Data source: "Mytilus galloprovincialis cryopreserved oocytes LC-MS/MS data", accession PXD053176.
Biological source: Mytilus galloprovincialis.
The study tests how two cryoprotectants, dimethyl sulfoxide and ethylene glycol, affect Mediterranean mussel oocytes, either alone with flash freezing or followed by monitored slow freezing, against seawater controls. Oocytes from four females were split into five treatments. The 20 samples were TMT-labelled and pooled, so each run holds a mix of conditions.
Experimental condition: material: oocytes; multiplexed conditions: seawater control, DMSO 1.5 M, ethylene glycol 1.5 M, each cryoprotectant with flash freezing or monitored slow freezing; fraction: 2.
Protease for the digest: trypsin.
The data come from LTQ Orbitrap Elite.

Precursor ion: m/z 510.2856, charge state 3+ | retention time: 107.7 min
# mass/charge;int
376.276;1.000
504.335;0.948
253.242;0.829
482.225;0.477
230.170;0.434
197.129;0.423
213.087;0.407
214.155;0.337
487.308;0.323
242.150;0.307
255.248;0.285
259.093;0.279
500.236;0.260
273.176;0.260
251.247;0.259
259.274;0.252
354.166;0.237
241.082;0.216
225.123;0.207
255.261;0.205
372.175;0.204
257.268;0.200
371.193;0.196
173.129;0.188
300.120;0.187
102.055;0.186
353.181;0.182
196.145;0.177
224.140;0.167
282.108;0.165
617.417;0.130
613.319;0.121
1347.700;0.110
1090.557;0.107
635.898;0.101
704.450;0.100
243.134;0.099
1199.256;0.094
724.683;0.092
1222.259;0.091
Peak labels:
102.055 immonium E
213.087 internal PD
214.155 a2
224.140 b2-H2O
225.123 b2-NH3
230.170 cleaved tag
241.082 internal EE-H2O
242.150 b2
243.134 internal LE
259.093 internal EE
282.108 internal PDS-H2O
300.120 internal PDS
353.181 b3-H2O
354.166 b3-NH3
371.193 b3
372.175 internal LEE
376.276 y1
482.225 b4-H2O
487.308 y2-NH3
500.236 b4
504.335 y2
613.319 b5
617.417 y3
704.450 y4
ID: QLEEIPDSLQK(+229.16) [near certain]
Modified residues: a TMT 6/10/11-plex tag on K11 | Elemental formula: C64[13C]4H114N15[15N]O23 | Calculated monoisotopic mass: 1527.8347 Da | Intensity explained: 66% | Cleavages seen: 8 of 10 | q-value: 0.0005 | Protein: Vitellogenin (MGAL_10B083961, A0A8B6F3S5) | Taxon: Mytilus galloprovincialis | Order taken from the database: Q1-L2, P6-D7